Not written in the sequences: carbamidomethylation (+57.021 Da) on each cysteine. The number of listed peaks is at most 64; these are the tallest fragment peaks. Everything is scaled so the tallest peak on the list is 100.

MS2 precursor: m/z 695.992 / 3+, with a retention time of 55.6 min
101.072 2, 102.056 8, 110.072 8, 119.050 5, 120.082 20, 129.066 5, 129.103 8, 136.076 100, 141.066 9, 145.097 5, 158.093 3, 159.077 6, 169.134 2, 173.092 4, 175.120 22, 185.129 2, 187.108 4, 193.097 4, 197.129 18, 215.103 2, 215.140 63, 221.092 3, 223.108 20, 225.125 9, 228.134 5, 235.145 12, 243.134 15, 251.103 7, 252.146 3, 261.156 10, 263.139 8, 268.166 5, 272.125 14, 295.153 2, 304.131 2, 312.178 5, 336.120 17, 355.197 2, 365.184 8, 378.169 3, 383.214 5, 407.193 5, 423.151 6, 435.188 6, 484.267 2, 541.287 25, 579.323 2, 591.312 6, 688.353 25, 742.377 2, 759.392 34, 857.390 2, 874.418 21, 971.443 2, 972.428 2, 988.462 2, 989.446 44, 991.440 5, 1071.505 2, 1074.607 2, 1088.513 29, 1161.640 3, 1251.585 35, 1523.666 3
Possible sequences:
* ELASYGDVYVN(deam)DAFGTAHR | 99%
Modifications: deamidation on N11
Calculated monoisotopic mass: 2084.9439 Da
Matched intensity: 85%
Bond coverage: 12 of 18
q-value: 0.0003
Order not shown by the fragments: E1-L2, A3-V8
Explained peaks:
101.072 2 ?, 102.056 8 a1, 110.072 8 Imm-H, 119.050 5 ?, 120.082 20 Imm-F, 129.066 5 ?, 129.103 8 ?, 136.076 100 Imm-Y, 141.066 9 internal AS-H2O, 145.097 5 internal TA-CO, 158.093 3 y1-NH3, 159.077 6 internal AS, 169.134 2 ?, 173.092 4 internal TA, 175.120 22 y1, 185.129 2 internal LA, 187.108 4 internal DV-CO, 193.097 4 internal YG-CO, 197.129 18 ?, 215.103 2 internal DV, 215.140 63 a2, 221.092 3 internal YG, 223.108 20 internal SY-CO, 225.125 9 b2-H2O, 228.134 5 ?, 235.145 12 internal VY-CO, 243.134 15 b2, 251.103 7 internal SY, 252.146 3 ?, 261.156 10 ?, 263.139 8 internal VY, 268.166 5 ?, 272.125 14 internal GDV, 295.153 2 y2-NH3, 304.131 2 ?, 312.178 5 y2, 336.120 17 internal YGD, 355.197 2 ?, 365.184 8 ?, 378.169 3 internal DVY, 383.214 5 y3, 407.193 5 ?, 423.151 6 internal SYGD, 435.188 6 internal YGDV, 484.267 2 y4, 541.287 25 y5, 579.323 2 ?, 591.312 6 ?, 688.353 25 y6, 742.377 2 ?, 759.392 34 y7, 857.390 2 y8-NH3, 874.418 21 y8, 971.443 2 y9-H2O, 972.428 2 y9-NH3, 988.462 2 ?, 989.446 44 y9, 991.440 5 ?, 1071.505 2 ?, 1074.607 2 ?, 1088.513 29 y10, 1161.640 3 ?, 1251.585 35 y11, 1523.666 3 ?

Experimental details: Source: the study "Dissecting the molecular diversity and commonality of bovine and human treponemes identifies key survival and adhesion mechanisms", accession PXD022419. The sample: material: cell pellet. Proteins were digested with trypsin. The measurements were made on Q Exactive.